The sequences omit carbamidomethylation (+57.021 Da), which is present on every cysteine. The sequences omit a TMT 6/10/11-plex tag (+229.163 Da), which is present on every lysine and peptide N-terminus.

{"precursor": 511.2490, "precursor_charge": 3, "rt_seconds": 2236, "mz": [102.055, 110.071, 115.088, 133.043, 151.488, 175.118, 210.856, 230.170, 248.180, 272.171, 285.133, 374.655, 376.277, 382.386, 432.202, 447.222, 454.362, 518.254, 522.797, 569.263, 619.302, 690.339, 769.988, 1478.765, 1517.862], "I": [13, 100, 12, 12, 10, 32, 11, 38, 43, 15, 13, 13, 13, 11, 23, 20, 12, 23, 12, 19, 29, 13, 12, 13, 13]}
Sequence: CGATAATTHCPR [very high, 99%]
Mods: only the fixed ones
Precursor error: +1.1 ppm
Bond coverage: 8 of 11
From protein: Mucin 5AC, oligomeric mucus/gel-forming (A0A9L0SP35)
Location: 882-893
Protein's organism: Equus caballus
Precursor neutral mass: 1530.725 Da
Termini: one end was not made by the enzyme
Order taken from the database: C1-G2, A6-T8
Labelled peaks: 110.071 is imm. H, 133.043 is imm. C(cam), 175.118 is y1, 230.170 is tag ion, 272.171 is y2, 285.133 is y4 2+, 432.202 is y3, 447.222 is b2, 518.254 is b3, 569.263 is y4, 619.302 is b4, 690.339 is b5

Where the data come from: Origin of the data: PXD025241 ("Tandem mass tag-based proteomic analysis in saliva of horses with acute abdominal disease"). Source species: Equus caballus. The sample: material: saliva; mixed conditions: acute abdominal disease and healthy horses with pooled internal standard. enzyme=trypsin. The instrument used was Q Exactive Plus.